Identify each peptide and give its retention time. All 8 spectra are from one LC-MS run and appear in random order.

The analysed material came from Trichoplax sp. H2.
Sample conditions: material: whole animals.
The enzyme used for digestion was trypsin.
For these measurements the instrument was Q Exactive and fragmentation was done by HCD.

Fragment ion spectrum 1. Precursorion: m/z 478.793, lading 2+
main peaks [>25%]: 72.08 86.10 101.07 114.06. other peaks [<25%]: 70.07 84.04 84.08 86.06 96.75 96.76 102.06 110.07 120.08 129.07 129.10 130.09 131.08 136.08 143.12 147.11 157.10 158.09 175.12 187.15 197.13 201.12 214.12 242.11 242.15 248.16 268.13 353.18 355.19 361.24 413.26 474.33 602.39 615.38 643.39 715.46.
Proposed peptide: [Acetyl]-AQIQLLTK 99%
Interpreted peaks:
84.04	imm. Q-NH3
84.08	imm. K-NH3
86.06	a1
86.10	imm. L/I
101.07	imm. Q
114.06	b1
129.10	y1-H2O
130.09	y1-NH3
147.11	y1
214.12	a2
242.11	b2
242.15	internal QI
248.16	y2
355.19	b3
361.24	y3
413.26	y7-H2O++
474.33	y4
602.39	y5
715.46	y6
RT: 233.7 min

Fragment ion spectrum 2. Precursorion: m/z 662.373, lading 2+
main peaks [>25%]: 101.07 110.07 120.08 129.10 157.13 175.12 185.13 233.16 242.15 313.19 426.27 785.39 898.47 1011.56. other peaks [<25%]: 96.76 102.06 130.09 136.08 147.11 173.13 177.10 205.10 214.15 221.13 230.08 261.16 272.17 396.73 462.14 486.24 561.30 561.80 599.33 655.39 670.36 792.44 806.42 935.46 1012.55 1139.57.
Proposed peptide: AIQLIDALSSHR 99%
Interpreted peaks:
101.07	imm. Q
110.07	imm. H
157.13	a2
175.12	y1
185.13	b2
214.15	internal IQ-CO
242.15	internal IQ
313.19	b3
426.27	b4
486.24	y4
561.30	y10-H2O++
561.80	y10-NH3++
599.33	y5
670.36	y6
785.39	y7
898.47	y8
1011.56	y9
1012.55	b10
RT: 179.8 min

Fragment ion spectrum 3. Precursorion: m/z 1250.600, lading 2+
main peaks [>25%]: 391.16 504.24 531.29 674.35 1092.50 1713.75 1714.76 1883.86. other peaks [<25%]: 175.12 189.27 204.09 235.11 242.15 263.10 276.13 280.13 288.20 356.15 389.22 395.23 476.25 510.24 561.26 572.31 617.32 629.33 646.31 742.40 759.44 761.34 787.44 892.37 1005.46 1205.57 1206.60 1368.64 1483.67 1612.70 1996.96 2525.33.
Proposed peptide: DFQLIGITEDYLSLMDDGGEIR 99%
Interpreted peaks:
175.12	y1
235.11	a2
242.15	internal QL
263.10	b2
276.13	internal FQ
288.20	y2
389.22	internal FQL
391.16	b3
476.25	a4
504.24	b4
531.29	y5
617.32	b5
646.31	y6
674.35	b6
761.34	y7
787.44	b7
892.37	y8
1005.46	y9
1092.50	y10
1205.57	y11
1368.64	y12
1483.67	y13
1612.70	y14
1713.75	y15
1714.76	y15 isotope
1883.86	y17
1996.96	y18
RT: 424.1 min

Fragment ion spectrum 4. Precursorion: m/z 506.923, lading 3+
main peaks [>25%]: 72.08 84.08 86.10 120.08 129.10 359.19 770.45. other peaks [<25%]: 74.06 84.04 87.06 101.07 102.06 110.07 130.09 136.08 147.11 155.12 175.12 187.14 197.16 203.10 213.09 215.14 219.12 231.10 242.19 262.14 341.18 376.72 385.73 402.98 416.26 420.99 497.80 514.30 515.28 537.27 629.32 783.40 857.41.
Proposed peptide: LTREENNFGVPDK 99%
Interpreted peaks:
72.08	imm. V
74.06	y1++
84.04	imm. E-H2O
84.08	imm. K-NH3
86.10	imm. L/I
87.06	imm. N
102.06	imm. E
120.08	imm. F
129.10	y1-H2O
130.09	y1-NH3
147.11	y1
187.14	a2
213.09	internal PD
215.14	b2
262.14	y2
341.18	y3-H2O
359.19	y3
515.28	y5
629.32	b5
857.41	b7
RT: 77.4 min

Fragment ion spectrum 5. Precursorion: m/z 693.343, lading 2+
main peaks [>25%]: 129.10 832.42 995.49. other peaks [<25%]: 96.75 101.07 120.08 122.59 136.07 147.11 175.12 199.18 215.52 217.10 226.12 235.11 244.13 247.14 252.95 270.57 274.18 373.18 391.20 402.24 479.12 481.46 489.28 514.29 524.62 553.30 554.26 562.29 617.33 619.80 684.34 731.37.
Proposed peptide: FDKYTNQSQVR 99%
Interpreted peaks:
101.07	imm. Q
120.08	imm. F
175.12	y1
235.11	a2
244.13	internal DK
274.18	y2
373.18	b3-H2O
391.20	b3
402.24	y3
489.28	y4
554.26	b4
562.29	y9++
617.33	y5
619.80	y10++
684.34	parent-H2O++
731.37	y6
832.42	y7
995.49	y8
RT: 47.8 min

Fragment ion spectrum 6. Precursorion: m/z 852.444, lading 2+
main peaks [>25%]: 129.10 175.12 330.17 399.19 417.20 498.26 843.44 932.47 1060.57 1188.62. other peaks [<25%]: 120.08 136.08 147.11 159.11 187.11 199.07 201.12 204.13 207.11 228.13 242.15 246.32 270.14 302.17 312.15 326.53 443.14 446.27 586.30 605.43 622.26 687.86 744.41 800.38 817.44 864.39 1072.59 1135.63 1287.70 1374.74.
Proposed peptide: [Acetyl]-SSLSVQKDELEASIR 99%
Interpreted peaks:
159.11	internal SV-CO
175.12	y1
187.11	internal SV
199.07	b2-H2O
201.12	internal SL
228.13	internal VQ
302.17	a3
312.15	b3-H2O
330.17	b3
399.19	b4-H2O
417.20	b4
446.27	y4
498.26	b5-H2O
586.30	y10-NH3++
687.86	y12++
744.41	y13++
817.44	y7
843.44	parent-H2O++
932.47	y8
1060.57	y9
1188.62	y10
1287.70	y11
1374.74	y12
RT: 195.3 min

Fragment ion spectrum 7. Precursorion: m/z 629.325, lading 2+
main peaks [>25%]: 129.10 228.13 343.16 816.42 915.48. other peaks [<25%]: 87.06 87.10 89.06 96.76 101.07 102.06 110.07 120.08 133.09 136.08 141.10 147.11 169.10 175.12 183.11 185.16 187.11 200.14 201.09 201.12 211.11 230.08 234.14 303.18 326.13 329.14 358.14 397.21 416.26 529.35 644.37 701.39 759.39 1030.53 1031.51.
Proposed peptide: INDVGDDLLQR 99%
Interpreted peaks:
87.06	imm. N
101.07	imm. Q
175.12	y1
200.14	a2
211.11	b2-NH3
228.13	b2
230.08	internal ND
303.18	y2
326.13	b3-NH3
329.14	internal NDV
343.16	b3
416.26	y3
529.35	y4
644.37	y5
759.39	y6
816.42	y7
915.48	y8
1030.53	y9
RT: 157.1 min

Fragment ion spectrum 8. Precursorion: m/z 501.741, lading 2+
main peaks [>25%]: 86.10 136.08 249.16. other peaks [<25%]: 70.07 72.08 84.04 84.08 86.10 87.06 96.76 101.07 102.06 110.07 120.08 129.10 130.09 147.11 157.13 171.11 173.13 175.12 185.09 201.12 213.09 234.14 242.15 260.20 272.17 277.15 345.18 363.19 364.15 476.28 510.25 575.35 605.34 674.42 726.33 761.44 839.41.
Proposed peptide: YLTDFESK 99%
Interpreted peaks:
84.04	imm. E-H2O
84.08	imm. K-NH3
86.10	imm. L/I
102.06	imm. E
120.08	imm. F
129.10	y1-H2O
130.09	y1-NH3
136.08	imm. Y
147.11	y1
234.14	y2
249.16	a2
277.15	b2
345.18	y3-H2O
363.19	y3
364.15	internal TDF
510.25	y4
726.33	y6
839.41	y7
RT: 115.3 min